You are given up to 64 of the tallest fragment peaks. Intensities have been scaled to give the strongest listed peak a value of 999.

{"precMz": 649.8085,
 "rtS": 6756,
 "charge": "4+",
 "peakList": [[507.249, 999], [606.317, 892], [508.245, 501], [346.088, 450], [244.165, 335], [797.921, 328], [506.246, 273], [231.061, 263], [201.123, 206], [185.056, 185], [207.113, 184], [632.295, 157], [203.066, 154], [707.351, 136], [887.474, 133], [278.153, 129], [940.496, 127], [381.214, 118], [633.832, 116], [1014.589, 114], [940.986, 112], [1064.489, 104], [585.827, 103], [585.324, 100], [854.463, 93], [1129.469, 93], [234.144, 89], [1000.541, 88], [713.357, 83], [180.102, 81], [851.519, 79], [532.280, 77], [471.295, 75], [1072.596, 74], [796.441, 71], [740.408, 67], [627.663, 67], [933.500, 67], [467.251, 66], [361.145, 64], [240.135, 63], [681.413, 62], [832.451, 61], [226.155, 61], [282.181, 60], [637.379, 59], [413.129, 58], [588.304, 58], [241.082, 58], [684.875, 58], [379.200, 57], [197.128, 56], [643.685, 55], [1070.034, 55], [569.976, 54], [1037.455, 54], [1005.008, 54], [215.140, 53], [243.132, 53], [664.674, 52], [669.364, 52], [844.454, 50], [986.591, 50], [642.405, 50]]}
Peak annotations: 234.144 = y2 +SK, 381.214 = y3 +F, 684.875 = y12++, 797.921 = y14++ +PE, 532.280 = y14+++, 854.463 = y15++ +L, 569.976 = y15+++, 940.496 = y17++ +GD, 1005.008 = y18++ +E, 713.357 = y19+++ +E, 231.061 = b2 +DD, 346.088 = b3 +D, 203.066 = a2
Best match: DDDIEEGDLPEHKRPSAPVDFSK
Confidence: probable, 90%
Elemental formula: C111H170N30O42; Theoretical neutral mass: 2595.2089 Da; Share of listed intensity explained: 22%; Bond coverage: 10 of 22; Protein match: LRP chaperone MESD (MESD, Q14696); Residues: 73-95; Neutral mass: 2595.205 Da; Residues the ladder does not order: G7-D8, P10-E11, H12-D20, S22-K23

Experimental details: The sample derives from Homo sapiens. Digestion enzyme: trypsin. Peptides were fragmented with HCD.